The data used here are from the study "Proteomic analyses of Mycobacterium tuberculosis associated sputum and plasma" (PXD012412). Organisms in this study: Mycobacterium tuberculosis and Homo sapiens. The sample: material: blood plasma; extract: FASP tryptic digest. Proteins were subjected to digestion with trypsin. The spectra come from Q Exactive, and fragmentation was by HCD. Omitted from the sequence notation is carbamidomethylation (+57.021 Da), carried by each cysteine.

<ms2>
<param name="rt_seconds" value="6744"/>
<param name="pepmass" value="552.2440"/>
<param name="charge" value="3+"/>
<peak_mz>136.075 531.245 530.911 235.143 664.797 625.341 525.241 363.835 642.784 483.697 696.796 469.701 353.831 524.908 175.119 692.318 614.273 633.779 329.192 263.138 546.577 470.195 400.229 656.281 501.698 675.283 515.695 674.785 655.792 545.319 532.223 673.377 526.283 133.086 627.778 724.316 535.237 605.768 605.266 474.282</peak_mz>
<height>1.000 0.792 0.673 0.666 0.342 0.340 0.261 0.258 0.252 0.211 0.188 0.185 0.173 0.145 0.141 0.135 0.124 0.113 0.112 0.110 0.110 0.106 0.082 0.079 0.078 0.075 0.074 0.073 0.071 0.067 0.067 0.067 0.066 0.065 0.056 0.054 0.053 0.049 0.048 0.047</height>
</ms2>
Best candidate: YVTSAPM[Oxidation]PEPQAPGR plus a calcium ion in place of two protons (+37.947 Da), site not determined (weak, 40%)
Neutral mass: 1653.710 Da
Interpreted peaks:
175.119,y1
329.192,y3
400.229,y4
625.341,y6
696.796,y13^2+
263.138,b2
664.797,y13-64^2+
235.143,a2
530.911,parent-64^3+
136.075,imm(Y)
531.245,parent-64^3+ M+1